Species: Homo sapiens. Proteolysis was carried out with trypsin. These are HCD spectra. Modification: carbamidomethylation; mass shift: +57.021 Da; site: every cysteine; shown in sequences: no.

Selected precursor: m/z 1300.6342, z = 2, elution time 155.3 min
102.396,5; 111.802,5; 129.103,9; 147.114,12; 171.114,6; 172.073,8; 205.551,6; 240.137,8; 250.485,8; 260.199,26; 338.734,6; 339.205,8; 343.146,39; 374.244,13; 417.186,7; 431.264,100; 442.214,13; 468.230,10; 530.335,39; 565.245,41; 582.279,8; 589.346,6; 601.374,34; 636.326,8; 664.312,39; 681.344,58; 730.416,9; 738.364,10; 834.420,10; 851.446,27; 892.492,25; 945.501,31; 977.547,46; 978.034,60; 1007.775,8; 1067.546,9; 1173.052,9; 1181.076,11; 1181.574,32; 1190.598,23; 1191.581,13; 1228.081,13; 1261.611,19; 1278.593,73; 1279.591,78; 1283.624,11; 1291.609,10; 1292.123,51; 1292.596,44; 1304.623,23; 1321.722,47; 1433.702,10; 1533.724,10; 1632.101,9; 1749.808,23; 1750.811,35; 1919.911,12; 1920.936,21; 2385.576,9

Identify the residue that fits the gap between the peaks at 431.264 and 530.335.
For a gap of 99.071, the match is valine (V), with residue mass 99.068.

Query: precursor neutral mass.
2599.254 Da = 2 × (m/z − 1.00728).

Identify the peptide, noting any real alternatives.
1) [-17.0265]-QKPMNVGLSETQNGGMSQEAVGNIK (confident)

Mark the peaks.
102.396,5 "none"; 111.802,5 "none"; 129.103,9 "y_1-H2O"; 147.114,12 "y_1"; 171.114,6 "int(GL)"; 172.073,8 "int(NG)"; 205.551,6 "none"; 240.137,8 "b_2"; 250.485,8 "none"; 260.199,26 "y_2"; 338.734,6 "none"; 339.205,8 "none"; 343.146,39 "int(PMN)"; 374.244,13 "y_3"; 417.186,7 "none"; 431.264,100 "y_4"; 442.214,13 "int(PMNV)"; 468.230,10 "b_4"; 530.335,39 "y_5"; 565.245,41 "b_5-NH3"; 582.279,8 "b_5"; 589.346,6 "none"; 601.374,34 "y_6"; 636.326,8 "none"; 664.312,39 "b_6-NH3"; 681.344,58 "b_6"; 730.416,9 "y_7"; 738.364,10 "b_7"; 834.420,10 "b_8-NH3"; 851.446,27 "b_8"; 892.492,25 "none"; 945.501,31 "y_9"; 977.547,46 "none"; 978.034,60 "none"; 1007.775,8 "none"; 1067.546,9 "b_10"; 1173.052,9 "none"; 1181.076,11 "y_23++"; 1181.574,32 "none"; 1190.598,23 "y_12"; 1191.581,13 "none"; 1228.081,13 "none"; 1261.611,19 "none"; 1278.593,73 "b_12-H2O"; 1279.591,78 "b_12-NH3"; 1283.624,11 "none"; 1291.609,10 "precursor-H2O++"; 1292.123,51 "precursor-NH3++"; 1292.596,44 "none"; 1304.623,23 "y_13"; 1321.722,47 "none"; 1433.702,10 "none"; 1533.724,10 "y_15"; 1632.101,9 "none"; 1749.808,23 "y_17"; 1750.811,35 "y_17 M+1"; 1919.911,12 "y_19"; 1920.936,21 "none"; 2385.576,9 "none"

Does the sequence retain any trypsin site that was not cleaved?
No missed cleavages.

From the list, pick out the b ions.
b2, b4, b5, b6, b7, b8 and b10.

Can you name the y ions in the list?
y1, y2, y3, y4, y5, y6, y7, y9, y12, y13, y15, y17, y19 and y23.

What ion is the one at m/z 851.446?
Ion: b_8. m/z: 851.446. Corresponds to the first 8 residues (QKPMNVGL), charge 1+.